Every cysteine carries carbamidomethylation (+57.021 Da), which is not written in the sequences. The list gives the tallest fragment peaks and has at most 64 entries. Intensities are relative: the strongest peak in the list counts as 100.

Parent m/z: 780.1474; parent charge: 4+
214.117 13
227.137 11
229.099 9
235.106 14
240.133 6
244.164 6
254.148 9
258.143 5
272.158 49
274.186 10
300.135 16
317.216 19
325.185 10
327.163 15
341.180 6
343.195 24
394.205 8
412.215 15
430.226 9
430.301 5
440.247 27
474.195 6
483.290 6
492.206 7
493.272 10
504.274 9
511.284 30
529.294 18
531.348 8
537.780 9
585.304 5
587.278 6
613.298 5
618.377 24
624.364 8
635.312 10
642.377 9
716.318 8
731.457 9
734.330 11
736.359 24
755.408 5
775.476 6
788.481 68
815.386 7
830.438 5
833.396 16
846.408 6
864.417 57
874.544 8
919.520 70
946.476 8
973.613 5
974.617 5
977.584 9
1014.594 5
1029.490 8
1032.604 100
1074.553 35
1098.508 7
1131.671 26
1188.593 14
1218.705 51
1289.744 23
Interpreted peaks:
- 274.19: y2
- 504.27: y4
- 635.31: y5
- 736.36: y6
- 864.42: y7
- 1074.55: y9
- 537.78: y9^2+
- 1188.59: y10
- 235.11: b2
- 492.21: b5
- 734.33: b7
- 833.40: b8
- 946.48: b9
- 846.41: y7-H2O
- 1029.49: y19-NH3^2+
- 474.20: b5-H2O
- 587.28: b6-H2O
- 716.32: b7-H2O
- 815.39: b8-H2O
- 240.13: int(SGL-H2O)
- 258.14: int(SGL)
- 300.14: int(PMA)
- 325.19: int(LNP)
- 343.20: int(IQT)
- 440.25: int(PIQT)
- 613.30: int(PMALAE)
Top hit: SFADALEVIPMALAENSGLNPIQTMTEVR
Confidence: 90%
Mods: none
Theoretical neutral mass: 3116.5522 Da
Error: +2.7 ppm
Share of listed intensity explained: 34%
Bonds covered: 12 of 28
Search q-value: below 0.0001
Source protein: T-complex protein 1 subunit epsilon (CCT5, A0A671XH78)
Position in protein: 450-478
Species: Sparus aurata
Neutral mass: 3116.560 Da
Stretches of unproven order: S1-F2, A3-A5, L6-E7, P10-L19, P21-I22, T26-E27, V28-R29

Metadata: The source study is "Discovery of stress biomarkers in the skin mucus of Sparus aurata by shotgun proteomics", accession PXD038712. The sample comes from Sparus aurata. Conditions of this sample: material: skin mucus; treatment: hypoxia. Digestion enzyme: trypsin. Instrument = Q Exactive.